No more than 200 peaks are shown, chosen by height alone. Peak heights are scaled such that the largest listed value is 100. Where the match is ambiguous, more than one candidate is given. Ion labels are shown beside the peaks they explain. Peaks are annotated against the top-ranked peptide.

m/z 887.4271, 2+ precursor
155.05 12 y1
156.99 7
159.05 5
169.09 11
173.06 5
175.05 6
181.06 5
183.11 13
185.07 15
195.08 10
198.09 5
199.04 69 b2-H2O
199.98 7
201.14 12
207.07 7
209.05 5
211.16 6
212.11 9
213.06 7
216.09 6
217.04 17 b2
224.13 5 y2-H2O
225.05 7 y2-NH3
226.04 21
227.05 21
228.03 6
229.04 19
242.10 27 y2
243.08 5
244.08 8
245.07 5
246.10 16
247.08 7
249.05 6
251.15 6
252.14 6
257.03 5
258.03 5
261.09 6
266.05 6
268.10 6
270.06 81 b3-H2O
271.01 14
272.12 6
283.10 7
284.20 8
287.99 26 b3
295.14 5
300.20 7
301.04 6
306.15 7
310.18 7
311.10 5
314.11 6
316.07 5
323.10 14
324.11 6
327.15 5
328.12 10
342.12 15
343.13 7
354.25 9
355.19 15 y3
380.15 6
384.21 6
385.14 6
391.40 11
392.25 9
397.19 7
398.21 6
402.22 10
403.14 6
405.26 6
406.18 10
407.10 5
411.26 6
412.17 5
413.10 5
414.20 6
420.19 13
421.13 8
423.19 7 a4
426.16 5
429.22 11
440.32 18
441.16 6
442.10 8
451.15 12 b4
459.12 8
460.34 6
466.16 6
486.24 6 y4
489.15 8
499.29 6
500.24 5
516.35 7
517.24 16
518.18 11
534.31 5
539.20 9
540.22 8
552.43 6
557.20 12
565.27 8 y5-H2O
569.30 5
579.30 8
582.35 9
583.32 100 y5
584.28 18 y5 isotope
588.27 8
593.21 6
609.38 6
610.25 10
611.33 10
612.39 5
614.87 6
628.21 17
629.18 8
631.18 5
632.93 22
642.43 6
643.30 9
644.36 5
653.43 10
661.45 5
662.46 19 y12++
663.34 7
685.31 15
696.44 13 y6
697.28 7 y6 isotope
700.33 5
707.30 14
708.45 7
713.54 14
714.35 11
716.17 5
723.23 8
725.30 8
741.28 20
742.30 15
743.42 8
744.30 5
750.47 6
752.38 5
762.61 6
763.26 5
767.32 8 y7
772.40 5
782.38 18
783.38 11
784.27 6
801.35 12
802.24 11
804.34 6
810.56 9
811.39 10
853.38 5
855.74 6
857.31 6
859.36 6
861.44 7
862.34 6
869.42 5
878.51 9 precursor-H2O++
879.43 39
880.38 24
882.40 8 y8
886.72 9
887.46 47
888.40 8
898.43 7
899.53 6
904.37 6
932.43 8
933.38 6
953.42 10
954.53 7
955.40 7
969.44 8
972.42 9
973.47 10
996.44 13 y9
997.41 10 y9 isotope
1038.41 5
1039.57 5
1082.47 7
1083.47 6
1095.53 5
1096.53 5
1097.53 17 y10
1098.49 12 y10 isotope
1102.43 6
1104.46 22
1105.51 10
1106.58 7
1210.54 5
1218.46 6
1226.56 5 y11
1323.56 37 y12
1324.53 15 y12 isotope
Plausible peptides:
1. DTAYPETNDAIPMISK[Label:13C(6)15N(2)]	almost certain
Molecular formula: C70[13C]6H120N16[15N]2O28S | Calculated monoisotopic mass: 1772.8382 Da | Mass error: +0.8 ppm | Share of listed intensity explained: 28% | Protein: Structural maintenance of chromosomes protein 3 (SMC3, Q9UQE7) | Order not shown by the fragments: D1-T2

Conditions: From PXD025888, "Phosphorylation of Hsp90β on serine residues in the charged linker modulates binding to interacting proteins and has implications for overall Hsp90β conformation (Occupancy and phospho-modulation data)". Material from Homo sapiens was analysed. Instrument used: Orbitrap Fusion. Fragment masses are of low resolution, good to about 0.5 m/z.